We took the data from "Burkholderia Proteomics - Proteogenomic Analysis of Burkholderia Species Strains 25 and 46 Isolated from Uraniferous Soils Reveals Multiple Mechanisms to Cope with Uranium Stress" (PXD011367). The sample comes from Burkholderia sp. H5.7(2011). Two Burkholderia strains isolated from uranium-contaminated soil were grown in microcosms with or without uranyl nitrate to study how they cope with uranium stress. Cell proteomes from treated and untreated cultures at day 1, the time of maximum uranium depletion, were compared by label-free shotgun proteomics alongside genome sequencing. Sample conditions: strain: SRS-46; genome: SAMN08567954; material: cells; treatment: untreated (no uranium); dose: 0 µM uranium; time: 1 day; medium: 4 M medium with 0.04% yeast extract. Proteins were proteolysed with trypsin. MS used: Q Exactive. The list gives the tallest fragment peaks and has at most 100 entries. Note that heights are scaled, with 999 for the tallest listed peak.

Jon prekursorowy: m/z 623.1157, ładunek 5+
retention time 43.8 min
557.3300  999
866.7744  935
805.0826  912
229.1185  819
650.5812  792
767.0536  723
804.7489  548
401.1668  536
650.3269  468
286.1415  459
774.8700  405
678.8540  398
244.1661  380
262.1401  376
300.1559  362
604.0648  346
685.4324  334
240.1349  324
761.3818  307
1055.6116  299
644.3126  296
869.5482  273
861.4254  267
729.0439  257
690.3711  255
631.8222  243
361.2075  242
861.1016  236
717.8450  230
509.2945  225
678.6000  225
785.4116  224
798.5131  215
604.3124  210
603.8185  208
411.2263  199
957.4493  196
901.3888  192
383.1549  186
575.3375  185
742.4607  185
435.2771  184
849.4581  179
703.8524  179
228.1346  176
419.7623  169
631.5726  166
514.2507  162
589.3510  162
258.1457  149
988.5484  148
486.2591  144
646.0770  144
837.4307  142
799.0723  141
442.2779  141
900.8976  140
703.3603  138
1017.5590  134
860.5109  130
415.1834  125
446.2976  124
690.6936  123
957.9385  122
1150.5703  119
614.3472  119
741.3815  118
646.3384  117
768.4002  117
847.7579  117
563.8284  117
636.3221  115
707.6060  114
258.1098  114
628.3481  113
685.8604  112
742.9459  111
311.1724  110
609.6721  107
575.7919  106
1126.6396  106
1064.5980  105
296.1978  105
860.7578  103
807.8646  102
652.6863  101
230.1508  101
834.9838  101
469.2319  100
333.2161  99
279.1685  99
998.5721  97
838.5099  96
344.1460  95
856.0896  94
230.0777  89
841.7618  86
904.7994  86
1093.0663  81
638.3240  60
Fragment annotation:
262.1401 → y2
361.2075 → y3
557.3300 → y5
279.1685 → y5++
685.4324 → y6
798.5131 → y7
869.5482 → y8
435.2771 → y8++
685.8604 → y13++
785.4116 → y15++
849.4581 → y16++
690.6936 → y19+++
1093.0663 → y20++
729.0439 → y20+++
767.0536 → y21+++
804.7489 → y22+++
847.7579 → y23+++
866.7744 → y24+++
286.1415 → b3
401.1668 → b4
514.2507 → b5
741.3815 → y14-NH3++
383.1549 → b4-H2O
258.1457 → a3
486.2591 → a5
258.1098 → int(Q(deam)AG)
296.1978 → int(PVV)
300.1559 → int(LGE)
344.1460 → int(DLD)
411.2263 → int(PVVD)
415.1834 → int(DLGE)
805.0826 → y22+++ isotope
Proposed peptide: GDLDLGELNDDEKKAQEQ(deam)AGDAIKPVVDK
ID confidence: fair
Lower-ranked matches: GDLDLGELNDDEKKAQ(deam)EQAGDAIKPVVDK - speculative
The peaks do not settle the modification site.
Source protein: Chaperone protein HtpG (htpG, A0AAW3MNB6) | Position in protein: 493-521 | Observed mass: 3110.542 Da